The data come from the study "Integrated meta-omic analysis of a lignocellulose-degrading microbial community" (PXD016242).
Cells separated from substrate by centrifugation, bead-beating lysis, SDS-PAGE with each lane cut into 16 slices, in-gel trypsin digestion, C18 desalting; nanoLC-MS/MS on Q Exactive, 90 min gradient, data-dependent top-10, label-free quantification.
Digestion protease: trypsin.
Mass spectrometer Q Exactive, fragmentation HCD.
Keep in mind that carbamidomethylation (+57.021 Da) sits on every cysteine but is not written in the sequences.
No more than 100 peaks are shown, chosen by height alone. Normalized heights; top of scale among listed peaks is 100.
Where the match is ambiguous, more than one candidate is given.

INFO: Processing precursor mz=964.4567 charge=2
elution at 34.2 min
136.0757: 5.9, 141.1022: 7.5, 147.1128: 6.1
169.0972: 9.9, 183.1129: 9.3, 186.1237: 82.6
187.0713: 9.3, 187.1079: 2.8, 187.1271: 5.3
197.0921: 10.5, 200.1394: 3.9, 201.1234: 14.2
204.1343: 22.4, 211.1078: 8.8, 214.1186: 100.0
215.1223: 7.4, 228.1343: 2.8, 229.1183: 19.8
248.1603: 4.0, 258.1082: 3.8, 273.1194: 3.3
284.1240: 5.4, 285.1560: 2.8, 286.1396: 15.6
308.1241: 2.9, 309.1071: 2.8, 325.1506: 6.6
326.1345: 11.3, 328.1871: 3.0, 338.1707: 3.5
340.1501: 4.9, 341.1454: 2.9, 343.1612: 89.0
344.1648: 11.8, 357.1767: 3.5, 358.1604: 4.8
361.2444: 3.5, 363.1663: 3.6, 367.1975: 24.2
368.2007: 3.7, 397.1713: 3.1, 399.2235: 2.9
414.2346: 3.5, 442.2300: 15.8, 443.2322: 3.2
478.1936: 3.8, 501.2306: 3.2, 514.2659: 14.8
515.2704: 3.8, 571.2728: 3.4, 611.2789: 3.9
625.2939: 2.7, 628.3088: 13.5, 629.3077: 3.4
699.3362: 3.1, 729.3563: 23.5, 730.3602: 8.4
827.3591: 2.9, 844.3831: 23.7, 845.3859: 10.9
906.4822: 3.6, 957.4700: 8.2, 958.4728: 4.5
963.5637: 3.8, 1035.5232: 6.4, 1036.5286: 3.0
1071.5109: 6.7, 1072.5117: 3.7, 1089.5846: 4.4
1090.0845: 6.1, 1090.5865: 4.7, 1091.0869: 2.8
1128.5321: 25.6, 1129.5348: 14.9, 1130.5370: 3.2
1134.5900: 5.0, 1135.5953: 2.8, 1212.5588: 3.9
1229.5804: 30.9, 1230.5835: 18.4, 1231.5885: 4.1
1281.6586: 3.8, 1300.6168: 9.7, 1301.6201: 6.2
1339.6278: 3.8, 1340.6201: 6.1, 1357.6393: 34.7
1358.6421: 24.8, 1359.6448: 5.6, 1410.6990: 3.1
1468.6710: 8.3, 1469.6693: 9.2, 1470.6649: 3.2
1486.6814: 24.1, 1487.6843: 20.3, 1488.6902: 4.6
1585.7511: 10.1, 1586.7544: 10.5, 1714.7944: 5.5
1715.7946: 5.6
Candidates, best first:
* NVEVEGATGNIDTNFYGK | 0.99
PTMs: none
Intensity explained: 88%
Cleavages seen: 15 of 17
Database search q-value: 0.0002
Protein match: Proposed homoserine kinase (Cthe_1292, A3DEZ5)
Position in protein: 261-278
Organism: Acetivibrio thermocellus
Observed mass: 1926.899 Da
Residues whose order the peaks leave open: N1-V2, G6-A7
What each peak is: 136.0757 immonium Y | 147.1128 y1+ | 186.1237 a2+ | 187.0713 internal EG | 187.1079 y2-NH3+ | 187.1271 a2+ isotope | 197.0921 b2-NH3+ | 200.1394 internal NI-CO | 201.1234 internal VE-CO | 204.1343 y2+ | 211.1078 internal VE-H2O | 214.1186 b2+ | 215.1223 b2+ isotope | 228.1343 internal NI | 229.1183 internal VE | 258.1082 internal EGA | 273.1194 internal TGN | 285.1560 internal GNI | 286.1396 internal VEG | 325.1506 b3-H2O+ | 326.1345 b3-NH3+ | 328.1871 internal VEV | 340.1501 internal EVE-H2O | 343.1612 b3+ | 344.1648 b3+ isotope | 357.1767 internal VEGA | 358.1604 internal EVE | 363.1663 internal TNF | 367.1975 y3+ | 368.2007 y3+ isotope | 414.2346 a4+ | 442.2300 b4+ | 443.2322 b4+ isotope | 478.1936 internal DTNF | 514.2659 y4+ | 515.2704 y4+ isotope | 571.2728 b5+ | 628.3088 y5+ | 629.3077 y5+ isotope | 699.3362 b7+ | 729.3563 y6+ | 730.3602 y6+ isotope | 827.3591 y7-NH3+ | 844.3831 y7+ | 845.3859 y7+ isotope | 957.4700 y8+ | 958.4728 y8+ isotope | 1071.5109 y9+ | 1072.5117 y9+ isotope | 1128.5321 y10+ | 1129.5348 y10+ isotope | 1130.5370 y10+ 2nd isotope | 1212.5588 y11-NH3+ | 1229.5804 y11+ | 1230.5835 y11+ isotope | 1231.5885 y11+ 2nd isotope | 1339.6278 y13-H2O+ | 1340.6201 y13-NH3+ | 1357.6393 y13+ | 1358.6421 y13+ isotope | 1359.6448 y13+ 2nd isotope | 1468.6710 y14-H2O+ | 1469.6693 y14-H2O+ isotope | 1470.6649 y14-H2O+ 2nd isotope | 1486.6814 y14+ | 1487.6843 y14+ isotope | 1488.6902 y14+ 2nd isotope | 1585.7511 y15+ | 1586.7544 y15+ isotope | 1714.7944 y16+ | 1715.7946 y16+ isotope